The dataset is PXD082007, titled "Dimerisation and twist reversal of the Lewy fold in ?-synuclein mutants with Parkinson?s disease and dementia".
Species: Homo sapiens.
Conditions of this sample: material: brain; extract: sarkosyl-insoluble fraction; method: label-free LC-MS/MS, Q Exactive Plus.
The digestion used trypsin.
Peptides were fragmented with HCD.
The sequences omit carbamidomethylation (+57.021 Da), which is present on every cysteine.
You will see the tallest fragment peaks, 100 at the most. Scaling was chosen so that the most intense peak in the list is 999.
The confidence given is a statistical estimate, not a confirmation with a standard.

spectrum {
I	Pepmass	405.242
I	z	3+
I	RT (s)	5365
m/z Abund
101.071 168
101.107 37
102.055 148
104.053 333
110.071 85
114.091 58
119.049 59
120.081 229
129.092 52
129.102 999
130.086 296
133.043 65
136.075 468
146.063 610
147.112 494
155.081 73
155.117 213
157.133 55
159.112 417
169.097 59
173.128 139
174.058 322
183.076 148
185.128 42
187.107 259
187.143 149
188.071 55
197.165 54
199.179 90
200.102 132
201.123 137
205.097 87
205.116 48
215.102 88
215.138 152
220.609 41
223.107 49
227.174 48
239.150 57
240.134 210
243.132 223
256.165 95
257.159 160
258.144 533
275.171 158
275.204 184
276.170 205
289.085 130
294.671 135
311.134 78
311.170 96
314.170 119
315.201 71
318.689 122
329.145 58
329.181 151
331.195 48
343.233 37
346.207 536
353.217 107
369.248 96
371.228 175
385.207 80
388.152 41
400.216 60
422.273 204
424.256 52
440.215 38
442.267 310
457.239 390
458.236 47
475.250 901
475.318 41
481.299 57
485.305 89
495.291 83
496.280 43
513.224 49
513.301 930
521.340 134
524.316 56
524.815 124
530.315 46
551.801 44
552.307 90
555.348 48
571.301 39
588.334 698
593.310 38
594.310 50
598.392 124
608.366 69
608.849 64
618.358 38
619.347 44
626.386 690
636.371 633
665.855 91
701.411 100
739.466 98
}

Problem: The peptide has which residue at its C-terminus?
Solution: The residue is lysine (K).

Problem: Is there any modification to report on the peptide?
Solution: The answer is no.

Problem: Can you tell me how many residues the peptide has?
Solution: 11 residues in total.

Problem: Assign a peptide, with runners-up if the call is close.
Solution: KELAALLEAQK (confident, 99%)

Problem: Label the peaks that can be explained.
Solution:
m/z 101.07: imm(Q)
m/z 101.11: a1
m/z 102.06: imm(E)
m/z 129.10: y1-H2O
m/z 130.09: y1-NH3
m/z 147.11: y1
m/z 157.13: internal LA-CO
m/z 185.13: internal LA
m/z 199.18: internal LL-CO
m/z 200.10: internal AQ
m/z 215.14: internal EL-CO
m/z 227.17: internal LL
m/z 240.13: b2-H2O
m/z 243.13: internal EL
m/z 256.17: internal LAA
m/z 257.16: y2-H2O
m/z 258.14: b2
m/z 275.17: y2
m/z 294.67: y5 2+
m/z 311.13: internal EAQ-H2O
m/z 314.17: internal ELA
m/z 329.15: internal EAQ
m/z 329.18: y3-NH3
m/z 343.23: a3
m/z 346.21: y3
m/z 353.22: b3-H2O
m/z 369.25: internal LAAL
m/z 371.23: b3
m/z 385.21: internal ELAA
m/z 424.26: b4-H2O
m/z 442.27: b4
m/z 457.24: y4-H2O
m/z 475.25: y4
m/z 485.31: a5
m/z 495.29: b5-H2O
m/z 496.28: b5-NH3
m/z 513.30: b5
m/z 588.33: y5
m/z 598.39: a6
m/z 626.39: b6
m/z 701.41: y6
m/z 739.47: b7

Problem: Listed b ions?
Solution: b2, b3, b4, b5, b6 and b7.

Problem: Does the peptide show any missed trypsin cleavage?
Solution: The number of missed sites is 1: after K1.

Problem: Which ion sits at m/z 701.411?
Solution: The signal at m/z 701.411 is annotated y6: the last 6 residues (LLEAQK), charge 1+.